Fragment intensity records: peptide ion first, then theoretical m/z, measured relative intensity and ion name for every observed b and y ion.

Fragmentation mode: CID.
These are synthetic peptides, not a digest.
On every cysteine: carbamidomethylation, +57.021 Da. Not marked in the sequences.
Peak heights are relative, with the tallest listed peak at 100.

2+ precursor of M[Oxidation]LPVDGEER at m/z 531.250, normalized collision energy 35
175.119(1) y1
245.616(1) y4++
261.127(19) b2
303.130(1) y5++
304.162(2) y2
352.664(1) y6++
358.180(1) b3
401.190(16) y7++
433.204(1) y3
457.248(2) b4
490.226(6) y4
572.275(3) b5
605.253(5) y5
629.296(1) b6
704.321(2) y6
758.339(1) b7
801.374(100) y7
887.382(1) b8
914.458(1) y8

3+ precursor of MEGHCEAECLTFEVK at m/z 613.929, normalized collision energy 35
188.116(1) y3++
228.089(6) b4++
246.181(25) y2
261.090(12) b2
308.104(1) b5++
312.174(5) y5++
318.112(3) b3
368.716(9) y6++
372.626(5) b6++
375.224(10) y3
408.144(18) b7++
448.731(39) y7++
455.171(11) b4
472.665(37) b8++
513.252(13) y8++
522.292(52) y4
552.681(90) b9++
609.223(1) b10++
615.201(1) b5
623.340(100) y5
659.747(23) b11++
693.307(7) y11++
733.281(10) b12++
736.424(69) y6
744.244(13) b6
761.837(4) y12++
790.348(64) y13++
797.802(52) b13++
815.281(32) b7
847.336(28) b14++
854.869(35) y14++
896.455(65) y7
944.324(38) b8
1025.497(15) y8
1096.534(6) y9
1104.354(8) b9
1217.438(2) b10
1318.486(1) b11
1385.608(1) y11

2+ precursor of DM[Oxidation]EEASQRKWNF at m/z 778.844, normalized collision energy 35
263.070(6) b2
280.129(2) y2
392.112(5) b3
466.208(6) y3
482.195(1) b8++
483.251(2) y7++
518.770(7) y8++
521.155(6) b4
546.243(2) b9++
583.291(13) y9++
592.192(4) b5
594.303(11) y4
639.283(38) b10++
647.812(17) y10++
679.224(4) b6
696.304(27) b11++
721.330(100) y11++
750.405(14) y5
807.283(1) b7
878.463(8) y6
963.384(9) b8
965.495(23) y7
1036.532(25) y8
1091.479(24) b9
1165.575(10) y9
1277.558(5) b10
1294.617(5) y10
1391.601(1) b11
1441.653(1) y11

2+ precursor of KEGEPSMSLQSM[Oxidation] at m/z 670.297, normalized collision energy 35
253.085(20) y2
258.145(6) b2
315.166(1) b3
380.171(1) b7++
381.144(10) y3
444.209(56) b4
494.228(7) y4
541.262(4) b5
544.258(2) b10++
581.260(27) y5
587.774(10) b11++
628.294(10) b6
712.300(6) y6
759.334(37) b7
799.332(3) y7
846.366(12) b8
896.385(100) y8
959.450(28) b9
1025.428(2) y9
1082.449(7) y10
1087.509(54) b10
1174.541(17) b11
1211.492(3) y11

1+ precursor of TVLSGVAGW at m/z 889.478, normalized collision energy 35
262.119(2) y2
314.207(1) b3
333.156(7) y3
401.239(2) b4
432.224(5) y4
458.261(7) b5
489.246(17) y5
557.329(74) b6
576.278(62) y6
628.366(92) b7
685.388(100) b8
689.362(98) y7
788.430(4) y8

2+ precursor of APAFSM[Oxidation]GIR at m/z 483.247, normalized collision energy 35
169.097(9) b2
175.119(3) y1
240.134(7) b3
246.634(1) y4++
288.203(1) y2
290.150(1) y5++
345.224(5) y3
363.684(1) y6++
387.203(9) b4
399.202(6) y7++
447.729(100) y8++
474.235(16) b5
492.260(4) y4
579.292(32) y5
621.270(2) b6
678.292(1) b7
726.360(27) y6
791.376(4) b8
797.397(40) y7
894.450(1) y8